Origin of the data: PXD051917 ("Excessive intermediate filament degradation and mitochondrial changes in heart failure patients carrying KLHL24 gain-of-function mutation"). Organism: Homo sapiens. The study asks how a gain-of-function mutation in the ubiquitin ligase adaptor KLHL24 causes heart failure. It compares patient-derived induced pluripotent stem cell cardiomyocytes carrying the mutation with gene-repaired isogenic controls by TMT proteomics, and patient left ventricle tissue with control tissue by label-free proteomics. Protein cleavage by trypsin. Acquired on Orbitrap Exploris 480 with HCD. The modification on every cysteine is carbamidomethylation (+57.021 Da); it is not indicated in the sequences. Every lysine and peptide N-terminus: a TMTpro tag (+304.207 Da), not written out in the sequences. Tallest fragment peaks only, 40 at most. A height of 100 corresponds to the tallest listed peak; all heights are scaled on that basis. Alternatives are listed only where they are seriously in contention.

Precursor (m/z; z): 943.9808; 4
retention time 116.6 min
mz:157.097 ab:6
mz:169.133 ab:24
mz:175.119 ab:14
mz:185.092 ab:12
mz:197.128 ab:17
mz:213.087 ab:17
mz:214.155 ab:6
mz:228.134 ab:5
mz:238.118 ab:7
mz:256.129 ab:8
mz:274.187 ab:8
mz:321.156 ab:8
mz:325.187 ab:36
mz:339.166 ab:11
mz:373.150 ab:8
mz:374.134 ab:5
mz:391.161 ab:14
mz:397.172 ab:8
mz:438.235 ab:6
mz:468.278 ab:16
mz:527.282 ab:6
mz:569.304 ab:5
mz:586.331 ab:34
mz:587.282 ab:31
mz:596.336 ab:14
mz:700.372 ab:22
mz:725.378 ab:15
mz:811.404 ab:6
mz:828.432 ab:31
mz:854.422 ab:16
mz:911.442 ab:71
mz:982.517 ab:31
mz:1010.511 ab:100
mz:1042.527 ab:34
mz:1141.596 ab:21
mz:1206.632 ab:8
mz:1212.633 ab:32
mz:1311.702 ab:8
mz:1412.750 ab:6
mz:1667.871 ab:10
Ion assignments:
y1	175.119
y2	274.187
y5	586.331
y6	700.372
y7	828.432
y9	1042.527
y10	1141.596
y11	1212.633
y12	1311.702
y13	1412.750
y16	1667.871
b1	468.278
b2	596.336
b3	725.378
b4	854.422
b5	911.442
b6	1010.511
b8	1206.632
y5-17	569.304
y7-17	811.404
a6	982.517
GV internal	157.097
VP-28 internal	169.133
PS internal	185.092
VP internal	197.128
PD internal	213.087
VQ internal	228.134
PGT-18 internal	238.118
PGT internal	256.129
PVQ internal	325.187
PSPG internal	339.166
QFD internal	391.161
PDPS internal	397.172
PGTTVA internal	527.282
PVQFD internal	587.282
Ranking:
1. YQEEGVPVQFDLPDPSPGTTVAVVDQNPSQVR	99%
Mods: only the fixed ones; Elemental formula: C160[13C]7H259N41[15N]2O56; Calculated mass: 3771.8916 Da; Precursor mass error: +0.7 ppm; Explained intensity: 96%; Backbone bonds with an ion: 18 of 31; From protein: Unconventional myosin-XVIIIb (MYO18B, Q8IUG5); Position in protein: 991-1022; Stretches of unproven order: P7-V8, Q9-S16, P17-T19, V24-D25, P28-Q30